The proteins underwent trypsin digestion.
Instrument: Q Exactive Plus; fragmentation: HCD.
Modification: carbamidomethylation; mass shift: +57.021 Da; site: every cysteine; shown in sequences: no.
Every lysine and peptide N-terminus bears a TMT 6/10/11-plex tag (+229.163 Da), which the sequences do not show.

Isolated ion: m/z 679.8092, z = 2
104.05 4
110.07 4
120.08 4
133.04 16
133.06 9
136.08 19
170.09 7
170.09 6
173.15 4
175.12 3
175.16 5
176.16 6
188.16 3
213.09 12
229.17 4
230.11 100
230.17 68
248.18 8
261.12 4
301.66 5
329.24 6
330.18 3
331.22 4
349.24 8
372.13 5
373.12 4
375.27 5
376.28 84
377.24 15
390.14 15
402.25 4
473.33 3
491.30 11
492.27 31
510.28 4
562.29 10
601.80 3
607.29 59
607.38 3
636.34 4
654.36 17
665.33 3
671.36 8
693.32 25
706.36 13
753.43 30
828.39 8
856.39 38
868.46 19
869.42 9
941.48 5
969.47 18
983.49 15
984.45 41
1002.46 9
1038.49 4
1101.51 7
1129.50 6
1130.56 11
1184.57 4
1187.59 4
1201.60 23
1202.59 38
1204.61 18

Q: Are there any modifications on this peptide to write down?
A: No, there is none to report.

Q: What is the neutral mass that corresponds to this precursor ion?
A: Neutral mass: 1357.604 Da; formula: (m/z − 1.00728) × 2.

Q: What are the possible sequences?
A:
1. TACMYICPN, probability 99%

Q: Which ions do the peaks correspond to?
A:
- 104.05: imm M
- 133.04: imm C(cam)
- 133.06: y1
- 136.08: imm Y
- 213.09: y2-NH3
- 230.11: y2
- 230.17: whole tag
- 331.22: b1
- 372.13: y3-H2O
- 373.12: y3-NH3
- 390.14: y3
- 402.25: b2
- 562.29: b3
- 665.33: a4
- 693.32: b4
- 828.39: a5
- 856.39: b5
- 941.48: a6
- 969.47: b6
- 1101.51: a7
- 1129.50: b7

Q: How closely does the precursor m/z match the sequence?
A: Using the theoretical m/z of 679.8089, one obtains an error of +0.5 ppm.